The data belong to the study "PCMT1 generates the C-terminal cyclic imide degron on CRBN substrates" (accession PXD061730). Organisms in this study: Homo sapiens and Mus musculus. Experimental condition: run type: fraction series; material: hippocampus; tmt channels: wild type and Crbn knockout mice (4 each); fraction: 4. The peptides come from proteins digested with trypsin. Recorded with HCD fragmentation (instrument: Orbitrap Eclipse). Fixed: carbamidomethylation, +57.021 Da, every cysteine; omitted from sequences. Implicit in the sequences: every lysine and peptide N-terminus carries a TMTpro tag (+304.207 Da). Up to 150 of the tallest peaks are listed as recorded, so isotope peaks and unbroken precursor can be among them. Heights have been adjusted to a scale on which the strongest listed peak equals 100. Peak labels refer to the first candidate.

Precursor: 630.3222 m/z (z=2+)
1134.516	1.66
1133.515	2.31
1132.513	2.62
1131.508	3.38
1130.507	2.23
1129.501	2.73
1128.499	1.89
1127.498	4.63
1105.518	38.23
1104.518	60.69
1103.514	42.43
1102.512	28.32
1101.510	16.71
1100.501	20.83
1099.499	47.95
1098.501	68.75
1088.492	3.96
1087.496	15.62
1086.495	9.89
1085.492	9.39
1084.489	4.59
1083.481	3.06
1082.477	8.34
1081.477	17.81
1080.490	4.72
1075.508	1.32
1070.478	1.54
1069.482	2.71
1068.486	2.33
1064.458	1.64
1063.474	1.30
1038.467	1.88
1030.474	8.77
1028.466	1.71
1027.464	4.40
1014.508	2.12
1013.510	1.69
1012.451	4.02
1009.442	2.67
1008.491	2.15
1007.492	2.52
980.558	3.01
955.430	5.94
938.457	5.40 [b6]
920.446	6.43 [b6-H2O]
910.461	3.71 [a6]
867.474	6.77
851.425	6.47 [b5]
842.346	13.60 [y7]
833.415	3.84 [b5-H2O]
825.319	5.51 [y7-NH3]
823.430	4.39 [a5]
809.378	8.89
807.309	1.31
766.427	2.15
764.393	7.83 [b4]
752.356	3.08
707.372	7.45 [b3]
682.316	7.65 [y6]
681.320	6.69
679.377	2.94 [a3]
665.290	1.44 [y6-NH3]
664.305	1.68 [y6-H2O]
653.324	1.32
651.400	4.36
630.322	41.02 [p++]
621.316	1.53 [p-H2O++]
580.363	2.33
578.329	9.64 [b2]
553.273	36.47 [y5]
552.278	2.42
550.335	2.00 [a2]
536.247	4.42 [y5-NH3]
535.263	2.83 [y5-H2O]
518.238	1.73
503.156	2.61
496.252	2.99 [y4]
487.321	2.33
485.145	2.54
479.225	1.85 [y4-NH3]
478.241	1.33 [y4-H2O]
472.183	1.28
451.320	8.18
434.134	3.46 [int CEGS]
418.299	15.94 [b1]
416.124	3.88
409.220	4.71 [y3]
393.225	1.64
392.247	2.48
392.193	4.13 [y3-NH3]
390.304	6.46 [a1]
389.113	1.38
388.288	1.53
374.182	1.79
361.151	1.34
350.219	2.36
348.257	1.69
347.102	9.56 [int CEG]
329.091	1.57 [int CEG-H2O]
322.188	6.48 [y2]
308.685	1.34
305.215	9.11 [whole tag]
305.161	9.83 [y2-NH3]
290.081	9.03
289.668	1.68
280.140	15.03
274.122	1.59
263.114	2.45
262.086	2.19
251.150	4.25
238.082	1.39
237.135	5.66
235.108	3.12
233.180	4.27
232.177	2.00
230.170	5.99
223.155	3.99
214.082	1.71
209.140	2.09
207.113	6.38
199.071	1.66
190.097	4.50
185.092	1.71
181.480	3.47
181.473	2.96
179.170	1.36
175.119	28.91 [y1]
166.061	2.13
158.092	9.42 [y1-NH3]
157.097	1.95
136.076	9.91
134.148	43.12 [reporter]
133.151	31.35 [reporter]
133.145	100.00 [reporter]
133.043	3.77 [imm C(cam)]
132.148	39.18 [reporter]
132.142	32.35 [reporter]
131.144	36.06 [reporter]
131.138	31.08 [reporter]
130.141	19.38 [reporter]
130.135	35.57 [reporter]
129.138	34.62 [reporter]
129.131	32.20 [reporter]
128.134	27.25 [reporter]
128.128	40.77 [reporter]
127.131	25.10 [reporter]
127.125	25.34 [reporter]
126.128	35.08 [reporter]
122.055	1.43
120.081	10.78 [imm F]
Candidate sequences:
- LCEGSSFR (confident)
Modifications: only the fixed ones; Elemental formula: C47[13C]7H87N13[15N]2O17S; Calculated monoisotopic mass: 1258.6301 Da; Mass error: -0.2 ppm; Backbone bonds with an ion: 7 of 7; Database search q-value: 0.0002; Order taken from the database: none